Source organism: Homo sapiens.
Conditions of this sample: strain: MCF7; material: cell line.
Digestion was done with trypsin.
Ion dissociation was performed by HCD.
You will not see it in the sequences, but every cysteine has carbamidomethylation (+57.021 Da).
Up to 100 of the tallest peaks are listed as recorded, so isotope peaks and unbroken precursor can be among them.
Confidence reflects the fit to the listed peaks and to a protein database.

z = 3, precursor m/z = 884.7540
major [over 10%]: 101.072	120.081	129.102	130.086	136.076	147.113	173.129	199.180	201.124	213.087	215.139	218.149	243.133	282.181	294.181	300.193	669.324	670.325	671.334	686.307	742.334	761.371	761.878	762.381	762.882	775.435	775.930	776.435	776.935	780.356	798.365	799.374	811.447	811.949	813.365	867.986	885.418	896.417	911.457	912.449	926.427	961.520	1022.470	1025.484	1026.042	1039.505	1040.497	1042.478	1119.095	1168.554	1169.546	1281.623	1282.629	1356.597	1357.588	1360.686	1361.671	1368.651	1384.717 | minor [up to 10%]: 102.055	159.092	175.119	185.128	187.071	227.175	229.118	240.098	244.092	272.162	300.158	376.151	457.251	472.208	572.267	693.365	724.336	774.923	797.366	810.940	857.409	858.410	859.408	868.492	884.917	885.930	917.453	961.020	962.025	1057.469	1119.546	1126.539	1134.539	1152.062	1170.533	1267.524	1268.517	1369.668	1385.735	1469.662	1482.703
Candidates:
- IEGGN[+0.9840]GNVATQQNSLEQLEPDYFK (95%)
Modified residues: deamidation on N5
Precursor mass error: +1.9 ppm
Matched intensity: 49%
Bonds covered: 18 of 23
From protein: Receptor-binding cancer antigen expressed on SiSo cells (EBAG9, O00559)
Taxon: Homo sapiens
Stretches of unproven order: I1-E2, G4-N5, G6-V8, T10-Q11
What each peak is: 147.113: y1, 294.181: y2, 457.251: y3, 572.267: y4, 669.324: y5, 798.365: y6, 911.457: y7, 1039.505: y8, 1168.554: y9, 1281.623: y10, 1368.651: y11, 1482.703: y12, 243.133: b2, 300.158: b3, 472.208: b5, 742.334: b8, 813.365: b9, 1042.478: b11, 1170.533: b12, 129.102: y1-H2O, 130.086: y1-NH3, 780.356: y6-H2O, 1022.470: y8-NH3, 797.366: y13-NH3++, 724.336: b8-H2O, 896.417: b10-H2O, 215.139: a2, 272.162: a3, 173.129: SL-CO internal, 187.071: EG internal, 201.124: SL internal, 213.087: PD internal, 244.092: EGG internal, 376.151: PDY internal, 101.072: immonium Q, 102.055: immonium E, 120.081: immonium F, 136.076: immonium Y, 670.325: y5 isotope, 671.334: y5 2nd isotope, 799.374: y6 isotope, 1282.629: y10 isotope